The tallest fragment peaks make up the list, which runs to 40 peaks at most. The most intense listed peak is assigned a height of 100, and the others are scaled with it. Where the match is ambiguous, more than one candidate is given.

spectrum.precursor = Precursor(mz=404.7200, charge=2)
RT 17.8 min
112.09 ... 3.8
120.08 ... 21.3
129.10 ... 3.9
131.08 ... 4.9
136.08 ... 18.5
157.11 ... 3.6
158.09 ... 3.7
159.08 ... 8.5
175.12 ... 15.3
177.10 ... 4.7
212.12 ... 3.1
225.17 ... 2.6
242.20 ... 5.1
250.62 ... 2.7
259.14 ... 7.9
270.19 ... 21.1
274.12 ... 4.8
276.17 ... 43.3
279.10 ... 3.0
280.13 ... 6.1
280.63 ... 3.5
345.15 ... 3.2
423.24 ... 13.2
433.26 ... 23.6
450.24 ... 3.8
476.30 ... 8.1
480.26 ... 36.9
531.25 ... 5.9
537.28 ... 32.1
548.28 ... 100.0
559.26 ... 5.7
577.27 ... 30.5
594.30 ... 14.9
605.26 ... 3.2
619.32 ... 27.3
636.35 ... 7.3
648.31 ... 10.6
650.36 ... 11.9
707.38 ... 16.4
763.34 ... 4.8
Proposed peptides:
#1 TGLSQFR (highly likely)
Bond coverage: 4 of 6
Protein: Peptidase C51 domain-containing protein (Amuc_0614, B2UPH4)
Residues: 45-51
Protein's organism: Akkermansia muciniphila
Neutral mass: 807.425 Da
Order taken from the database: S4-F6
Identified fragments: 112.09 = immonium R-NH3; 120.08 = immonium F; 131.08 = a2; 157.11 = y1-H2O; 158.09 = y1-NH3; 159.08 = b2; 175.12 = y1; 537.28 = y4; 650.36 = y5; 707.38 = y6
Probable second peptide in the scan: RLYDANGFTR/3 at m/z 404.88, with 270.19 = b2; 276.17 = y2; 423.24 = y3; 433.26 = b3; 480.26 = y4; 548.28 = b4; 594.30 = y5; 619.32 = b5

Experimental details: The sample derives from Akkermansia muciniphila ATCC BAA-835. Conditions of this sample: strain: MucT (ATCC BAA-835); material: cells; medium: basal medium; treatment: vehicle control; time: 21 h. Protease: trypsin. Acquisition details: instrument Orbitrap Exploris 480, fragmentation HCD.